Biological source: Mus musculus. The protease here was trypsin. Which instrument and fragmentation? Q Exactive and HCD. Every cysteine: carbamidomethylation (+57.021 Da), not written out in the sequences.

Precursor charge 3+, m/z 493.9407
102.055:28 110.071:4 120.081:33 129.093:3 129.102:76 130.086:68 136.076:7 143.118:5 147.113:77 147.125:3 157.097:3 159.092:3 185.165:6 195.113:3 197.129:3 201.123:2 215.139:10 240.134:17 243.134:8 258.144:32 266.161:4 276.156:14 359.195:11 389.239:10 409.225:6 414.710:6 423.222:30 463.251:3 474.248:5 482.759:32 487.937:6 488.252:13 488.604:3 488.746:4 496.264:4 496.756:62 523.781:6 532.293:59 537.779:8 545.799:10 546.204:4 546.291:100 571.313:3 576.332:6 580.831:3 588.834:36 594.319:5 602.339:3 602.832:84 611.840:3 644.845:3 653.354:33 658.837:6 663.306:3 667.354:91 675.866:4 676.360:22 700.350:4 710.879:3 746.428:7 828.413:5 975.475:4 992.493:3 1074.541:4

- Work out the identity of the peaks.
  m/z 546.291: b(9)^2
m/z 667.354: b(11)^2
m/z 602.832: b(10)^2
m/z 147.113: y(1)
m/z 129.102: y(1)-H2O
m/z 130.086: y(1)-NH3
m/z 496.756: b(8)^2
m/z 653.354: y(11)-H2O^2
m/z 120.081: F immonium
m/z 258.144: y(2)-H2O
m/z 423.222: b(7)^2
m/z 102.055: E immonium
m/z 276.156: y(2)
m/z 359.195: b(6)^2
m/z 215.139: internal LE-CO
m/z 389.239: y(3)
m/z 243.134: internal LE
m/z 537.779: b(9)-NH3^2
m/z 414.710: b(7)-NH3^2
m/z 487.937: prec-H2O^3
m/z 658.837: b(11)-NH3^2
m/z 594.319: b(10)-NH3^2
m/z 828.413: b(7)-NH3
m/z 975.475: b(8)-NH3
m/z 266.161: b(4)^2
m/z 1074.541: b(9)-NH3
m/z 700.350: b(6)-NH3
m/z 571.313: b(5)-NH3

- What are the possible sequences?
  {"RAFRGEQFVLEK": "99%"}

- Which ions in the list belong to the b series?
  b4, b6, b7, b8, b9, b10 and b11.

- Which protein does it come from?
  Beta-crystallin B3 (Crybb3, Q9JJU9), residues 72 to 83.

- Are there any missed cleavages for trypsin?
  2 skipped, after R1 and R4.